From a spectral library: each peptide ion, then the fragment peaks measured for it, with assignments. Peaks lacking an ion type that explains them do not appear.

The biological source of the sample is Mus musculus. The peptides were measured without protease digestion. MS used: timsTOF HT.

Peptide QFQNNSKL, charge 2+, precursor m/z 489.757
    mz 259.11 intensity 102 [b2-NH3]
    mz 347.23 intensity 74 [y3]
    mz 386.18 intensity 204 [b3-H2O]
    mz 387.17 intensity 152 [b3-NH3]
    mz 461.28 intensity 231 [y4]
    mz 480.75 intensity 999 [p-H2O++]
    mz 500.22 intensity 72 [b4-H2O]
    mz 558.29 intensity 175 [y5-NH3]
    mz 575.32 intensity 519 [y5]
    mz 614.27 intensity 143 [b5-H2O]
    mz 685.36 intensity 211 [y6-H2O]
    mz 686.35 intensity 895 [y6-NH3]
    mz 701.30 intensity 118 [b6-H2O]
    mz 703.38 intensity 652 [y6]
    mz 850.45 intensity 366 [y7]
Chance of being right: 99%

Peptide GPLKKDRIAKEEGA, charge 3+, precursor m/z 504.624
    mz 398.25 intensity 133 [b7++]
    mz 437.24 intensity 145 [y8++]
    mz 485.62 intensity 377 [y13+++]
    mz 490.31 intensity 82 [b9++]
    mz 494.76 intensity 140 [y9++]
    mz 498.62 intensity 448 [p-H2O+++]
    mz 498.95 intensity 535 [p-NH3+++]
    mz 554.36 intensity 134 [b10++]
    mz 554.86 intensity 161 [b10++ M+1]
    mz 558.80 intensity 526 [y10++]
    mz 609.87 intensity 78 [b11-H2O++]
    mz 610.36 intensity 108 [b11-NH3++]
    mz 610.38 intensity 88 [b11-H2O++ M+1]
    mz 618.88 intensity 284 [b11++]
    mz 622.85 intensity 879 [y11++]
    mz 639.38 intensity 138 [b6]
    mz 679.39 intensity 999 [y12++]
    mz 683.40 intensity 455 [b12++]
    mz 711.91 intensity 123 [b13++]
Chance of being right: 99%

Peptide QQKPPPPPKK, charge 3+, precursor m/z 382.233
    mz 226.15 intensity 81 [int KP]
    mz 323.21 intensity 179 [int KPP]
    mz 367.21 intensity 134 [b3-H2O]
    mz 368.19 intensity 151 [b3-NH3]
    mz 372.26 intensity 293 [y3]
    mz 464.27 intensity 221 [b4-H2O]
    mz 465.24 intensity 364 [b4-NH3]
    mz 469.31 intensity 999 [y4]
    mz 482.28 intensity 88 [b4]
    mz 561.31 intensity 76 [b5-H2O]
    mz 562.30 intensity 385 [b5-NH3]
    mz 566.37 intensity 423 [y5]
    mz 659.35 intensity 106 [b6-NH3]
    mz 663.41 intensity 130 [y6]
    mz 760.48 intensity 206 [y7]
Chance of being right: 99%

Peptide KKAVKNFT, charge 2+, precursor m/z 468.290
    mz 400.26 intensity 450 [b7-NH3++]
    mz 408.76 intensity 444 [b7++]
    mz 427.30 intensity 428 [b4]
    mz 459.78 intensity 306 [p-NH3++]
    mz 509.28 intensity 332 [y4]
    mz 608.34 intensity 351 [y5]
    mz 669.45 intensity 286 [b6]
    mz 679.38 intensity 999 [y6]
    mz 807.47 intensity 353 [y7]
Chance of being right: 99%